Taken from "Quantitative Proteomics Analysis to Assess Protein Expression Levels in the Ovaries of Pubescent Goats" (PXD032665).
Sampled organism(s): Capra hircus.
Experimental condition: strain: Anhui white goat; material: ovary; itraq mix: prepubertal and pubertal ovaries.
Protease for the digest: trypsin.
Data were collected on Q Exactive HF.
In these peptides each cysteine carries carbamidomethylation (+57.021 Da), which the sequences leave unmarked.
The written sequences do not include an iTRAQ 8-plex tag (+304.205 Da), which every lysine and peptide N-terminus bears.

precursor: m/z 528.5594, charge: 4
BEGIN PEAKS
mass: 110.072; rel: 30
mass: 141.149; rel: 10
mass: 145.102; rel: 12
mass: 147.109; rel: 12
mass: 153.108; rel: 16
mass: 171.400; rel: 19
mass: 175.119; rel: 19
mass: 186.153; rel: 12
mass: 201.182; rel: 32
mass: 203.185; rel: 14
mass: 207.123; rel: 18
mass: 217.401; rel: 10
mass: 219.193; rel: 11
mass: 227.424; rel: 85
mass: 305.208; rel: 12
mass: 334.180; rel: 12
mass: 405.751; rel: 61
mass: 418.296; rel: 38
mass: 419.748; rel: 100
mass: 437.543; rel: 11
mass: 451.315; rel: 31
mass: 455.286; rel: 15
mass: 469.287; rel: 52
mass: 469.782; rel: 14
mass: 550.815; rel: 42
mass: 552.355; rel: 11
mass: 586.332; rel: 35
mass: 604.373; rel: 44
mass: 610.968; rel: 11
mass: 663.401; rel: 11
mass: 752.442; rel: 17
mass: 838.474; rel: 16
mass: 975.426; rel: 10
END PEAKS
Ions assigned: 419.748 (b4^2+) | 469.287 (b5^2+) | 604.373 (b2) | 550.815 (b6^2+) | 418.296 (b1) | 586.332 (b7^2+) | 451.315 (y1) | 110.072 (imm H) | 838.474 (b4) | 663.401 (y3-17) | 552.355 (y2)
Candidates, best first:
1. IWPHVYAFLQTK	confident
Molecular formula: C89[13C]14H155N23[15N]2O22
Calculated mass: 2110.2189 Da
Precursor mass error: -4.9 ppm
Explained intensity: 48%
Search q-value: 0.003
Measured neutral mass: 2110.208 Da
Residues whose order the peaks leave open: P3-H4, F8-Q10